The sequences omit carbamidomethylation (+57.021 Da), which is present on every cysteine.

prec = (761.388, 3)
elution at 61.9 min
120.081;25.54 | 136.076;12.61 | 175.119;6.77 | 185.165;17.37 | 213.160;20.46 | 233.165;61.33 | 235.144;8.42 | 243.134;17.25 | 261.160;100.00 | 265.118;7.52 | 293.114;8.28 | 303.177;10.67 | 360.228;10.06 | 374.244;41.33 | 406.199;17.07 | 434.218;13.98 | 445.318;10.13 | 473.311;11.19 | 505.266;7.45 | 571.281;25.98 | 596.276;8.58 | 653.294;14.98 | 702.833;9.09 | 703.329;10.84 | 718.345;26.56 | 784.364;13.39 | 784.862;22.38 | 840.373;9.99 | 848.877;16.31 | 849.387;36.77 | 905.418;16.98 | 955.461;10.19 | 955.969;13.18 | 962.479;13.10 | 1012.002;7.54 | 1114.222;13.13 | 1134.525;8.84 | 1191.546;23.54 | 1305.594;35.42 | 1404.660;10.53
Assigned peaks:
  120.08 Imm-F
  136.08 Imm-Y
  175.12 y1
  185.17 LV-CO internal
  213.16 LV internal
  233.17 a2
  243.13 IE internal
  261.16 b2
  265.12 EY-CO internal
  293.11 EY internal
  303.18 y2
  360.23 FLV internal
  374.24 b3
  406.20 IEY internal
  434.22 y3
  445.32 a4
  473.31 b4
  505.27 VIEY internal
  571.28 y4
  596.28 y10++
  653.29 y11++
  702.83 y12++
  703.33 y12++ M+1
  718.35 y5
  784.36 y13++
  784.86 y13++ M+1
  840.37 y14-NH3++
  848.88 y14++
  849.39 y6
  905.42 y15++
  962.48 y7
  1134.53 y9
  1191.55 y10
  1305.59 y11
  1404.66 y12
Match: LFLVIEYVNGGDLMFHMQR
Match probability: 99%
Also possible: none
PTMs: none; Formula: C105H160N26O27S2; Matched intensity: 93%; Protein match: Protein kinase C zeta type (PRKCZ, Q05513); Residues: 326-344; Organism: Homo sapiens; Neutral mass: 2281.142 Da

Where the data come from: organism=Homo sapiens. The protease here was trypsin. Fragmentation mode: HCD.